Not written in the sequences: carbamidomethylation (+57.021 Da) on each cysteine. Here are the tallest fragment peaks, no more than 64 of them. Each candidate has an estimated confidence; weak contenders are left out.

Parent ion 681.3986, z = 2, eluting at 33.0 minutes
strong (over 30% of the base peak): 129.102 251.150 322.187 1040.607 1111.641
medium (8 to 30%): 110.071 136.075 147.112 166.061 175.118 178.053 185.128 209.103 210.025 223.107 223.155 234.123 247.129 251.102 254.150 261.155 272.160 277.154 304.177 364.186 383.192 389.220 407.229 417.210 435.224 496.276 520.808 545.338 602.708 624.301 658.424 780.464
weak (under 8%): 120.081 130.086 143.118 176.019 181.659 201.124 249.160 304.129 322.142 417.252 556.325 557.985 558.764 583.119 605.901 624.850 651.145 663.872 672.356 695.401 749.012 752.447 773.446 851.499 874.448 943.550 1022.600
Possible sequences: {"LHAPGLDLKGVGGK": 0.99}
Modified residues: none
Chemical formula: C61H104N18O17
Backbone bonds with an ion: 9 of 13
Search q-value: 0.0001
Protein's organism: Mus musculus
Measured neutral mass: 1360.783 Da
Order not shown by the fragments: G5-L6, K9-V11
Peak identities: 147.112 is y1 | 261.155 is y3 | 545.338 is y6 | 658.424 is y7 | 773.446 is y8 | 943.550 is y10 | 1040.607 is y11 | 520.808 is y11++ | 1111.641 is y12 | 556.325 is y12++ | 624.850 is y13++ | 251.150 is b2 | 322.187 is b3 | 129.102 is y1-H2O | 130.086 is y1-NH3 | 1022.600 is y11-H2O | 304.177 is b3-H2O | 223.155 is a2 | 209.103 is int HA | 383.192 is int PGLD | 496.276 is int PGLDL | 110.071 is immonium H

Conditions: This sample is of Mus musculus origin. Conditions of this sample: material: keratinocytes; genotype: Cre-inducible TurboID-MAP3K1 transgenic. Digested with trypsin. Instrument used: Orbitrap Eclipse. Fragmentation used: HCD.